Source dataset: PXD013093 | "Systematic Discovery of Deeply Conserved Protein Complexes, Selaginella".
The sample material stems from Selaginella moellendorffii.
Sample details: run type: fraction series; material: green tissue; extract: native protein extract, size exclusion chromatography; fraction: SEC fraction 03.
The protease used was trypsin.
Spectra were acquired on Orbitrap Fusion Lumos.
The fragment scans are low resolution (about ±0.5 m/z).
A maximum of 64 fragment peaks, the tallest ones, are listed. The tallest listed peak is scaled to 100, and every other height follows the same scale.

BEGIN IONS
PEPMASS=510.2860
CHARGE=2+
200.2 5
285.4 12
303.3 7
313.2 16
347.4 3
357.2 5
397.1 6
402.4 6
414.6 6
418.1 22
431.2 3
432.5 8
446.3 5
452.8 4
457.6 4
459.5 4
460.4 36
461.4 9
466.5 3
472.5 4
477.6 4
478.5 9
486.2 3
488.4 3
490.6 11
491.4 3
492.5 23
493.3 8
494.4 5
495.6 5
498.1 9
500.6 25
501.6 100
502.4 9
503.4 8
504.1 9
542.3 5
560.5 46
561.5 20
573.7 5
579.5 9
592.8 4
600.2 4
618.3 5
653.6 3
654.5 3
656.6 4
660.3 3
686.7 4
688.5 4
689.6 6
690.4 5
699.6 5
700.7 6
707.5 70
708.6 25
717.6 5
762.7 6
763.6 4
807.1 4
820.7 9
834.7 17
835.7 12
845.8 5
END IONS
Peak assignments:
303.3 y2
402.4 y3
503.4 y4
560.5 y5
707.5 y6
820.7 y7
200.2 b3
313.2 b4
460.4 b5
717.6 b8
699.6 b8-H2O
285.4 a4 or y2-H2O
501.6 prec-H2O(2+)
461.4 b5 iso1
561.5 y5 iso1
708.6 y6 iso1
Shortlist:
1. AGAIFGTVQR (confidence 99%)
Modified residues: none
Molecular formula: C45H74N14O13
Calculated monoisotopic mass: 1018.5560 Da
Precursor mass error: +1.4 ppm
Explained intensity: 54%
Cleavages seen: 6 of 9
Neutral mass: 1018.557 Da
Order not fixed by the main ion series: A1-A3, Q9-R10